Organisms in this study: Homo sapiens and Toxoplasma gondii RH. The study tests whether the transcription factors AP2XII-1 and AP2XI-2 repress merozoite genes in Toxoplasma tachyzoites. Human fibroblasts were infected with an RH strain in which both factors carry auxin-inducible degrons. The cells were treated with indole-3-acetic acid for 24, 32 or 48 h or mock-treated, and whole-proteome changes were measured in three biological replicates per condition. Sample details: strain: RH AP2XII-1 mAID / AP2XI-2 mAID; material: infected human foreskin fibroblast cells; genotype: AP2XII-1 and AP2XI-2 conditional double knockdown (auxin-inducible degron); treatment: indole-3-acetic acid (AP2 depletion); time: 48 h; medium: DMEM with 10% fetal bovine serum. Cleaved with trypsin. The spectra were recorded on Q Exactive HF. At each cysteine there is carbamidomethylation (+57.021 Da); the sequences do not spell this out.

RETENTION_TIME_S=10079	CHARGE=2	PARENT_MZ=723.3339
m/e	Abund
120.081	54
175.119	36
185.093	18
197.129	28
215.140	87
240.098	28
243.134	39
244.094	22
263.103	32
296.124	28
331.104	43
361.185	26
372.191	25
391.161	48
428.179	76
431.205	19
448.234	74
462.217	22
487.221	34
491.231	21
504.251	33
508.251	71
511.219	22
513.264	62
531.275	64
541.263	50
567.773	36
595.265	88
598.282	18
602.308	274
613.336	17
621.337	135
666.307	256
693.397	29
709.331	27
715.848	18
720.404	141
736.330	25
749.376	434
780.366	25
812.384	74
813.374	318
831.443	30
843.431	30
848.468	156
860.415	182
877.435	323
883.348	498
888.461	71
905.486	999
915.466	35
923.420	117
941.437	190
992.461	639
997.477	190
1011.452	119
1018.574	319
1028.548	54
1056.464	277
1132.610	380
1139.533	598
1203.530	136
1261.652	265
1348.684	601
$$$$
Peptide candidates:
  ELFDQFAM[Oxidation]CIR (very strong)
PTMs: oxidation on M8
Mass error: +3.7 ppm
Bonds covered: 8 of 10
Protein: Hexokinase (HXK, Q969A8)
Protein's organism: Toxoplasma gondii
Neutral mass: 1444.653 Da
What each peak is: imm. F = 120.081 | y1+ = 175.119 | a2+ = 215.140 | b2+ = 243.134 | b3-H2O+ = 372.191 | y3-NH3+ = 431.205 | y3+ = 448.234 | b4-H2O+ = 487.221 | y4-CH4SO+ = 531.275 | y4+ = 595.265 | y5-CH4SO+ = 602.308 | y5+ = 666.307 | y6-CH4SO+ = 749.376 | b6+ = 780.366 | y6+ = 813.374 | y7-CH4SO+ = 877.435 | y7+ = 941.437 | y8-CH4SO+ = 992.461 | y8+ = 1056.464 | y9-CH4SO+ = 1139.533 | y9+ = 1203.530